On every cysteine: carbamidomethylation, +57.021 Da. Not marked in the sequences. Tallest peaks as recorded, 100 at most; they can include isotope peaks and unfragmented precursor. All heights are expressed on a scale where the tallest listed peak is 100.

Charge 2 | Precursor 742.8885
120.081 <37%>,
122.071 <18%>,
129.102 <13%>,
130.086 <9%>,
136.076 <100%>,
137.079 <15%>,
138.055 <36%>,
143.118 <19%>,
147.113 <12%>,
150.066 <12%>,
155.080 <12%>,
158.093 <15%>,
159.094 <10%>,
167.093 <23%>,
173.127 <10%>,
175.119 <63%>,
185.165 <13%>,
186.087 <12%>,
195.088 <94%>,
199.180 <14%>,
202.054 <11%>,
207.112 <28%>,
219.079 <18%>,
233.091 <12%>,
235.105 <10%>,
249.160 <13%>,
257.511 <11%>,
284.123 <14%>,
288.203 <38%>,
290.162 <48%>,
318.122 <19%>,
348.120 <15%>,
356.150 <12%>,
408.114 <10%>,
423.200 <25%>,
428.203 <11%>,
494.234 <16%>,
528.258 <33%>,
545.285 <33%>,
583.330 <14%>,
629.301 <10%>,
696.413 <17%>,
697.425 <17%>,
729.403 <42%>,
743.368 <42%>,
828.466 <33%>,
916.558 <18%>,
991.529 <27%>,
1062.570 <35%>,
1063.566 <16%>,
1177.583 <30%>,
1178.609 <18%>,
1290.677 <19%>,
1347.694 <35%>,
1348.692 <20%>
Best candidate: HGLDAYVALPICR - secure
Molecular formula: C66H105N19O18S
Mass error: +1.3 ppm
Share of listed intensity explained: 60%
Cleavages seen: 9 of 12
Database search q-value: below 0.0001
Protein: Type VI secretion system baseplate subunit TssK (PMI0742, B4ET54)
Precursor neutral mass: 1483.762 Da
Peak labels: 136.076 -> Y immonium; 137.079 -> Y immonium iso1; 158.093 -> y1-NH3; 167.093 -> a2; 175.119 -> y1; 195.088 -> b2; 207.112 -> internal-AY-CO; 235.105 -> internal-AY; 290.162 -> b3-H2O; 318.122 -> y2-NH3; 423.200 -> b4; 494.234 -> b5; 528.258 -> y4-NH3; 545.285 -> y4; 729.403 -> y6; 828.466 -> y7; 991.529 -> y8; 1062.570 -> y9; 1063.566 -> y9 iso1; 1177.583 -> y10; 1290.677 -> y11; 1347.694 -> y12; 1348.692 -> y12 iso1

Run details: The study covers Candida albicans and Proteus mirabilis HI4320. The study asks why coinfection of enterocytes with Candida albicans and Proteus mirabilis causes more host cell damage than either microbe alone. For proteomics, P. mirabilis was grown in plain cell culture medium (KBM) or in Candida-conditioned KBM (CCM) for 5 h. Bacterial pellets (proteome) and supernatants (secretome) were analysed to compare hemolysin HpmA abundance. Conditions of this sample: strain: HI4320; medium: KBM cell culture medium; treatment: none (unconditioned medium); time: 5 h. The peptides result from digestion with trypsin. Measurements were performed with Q Exactive HF as the instrument.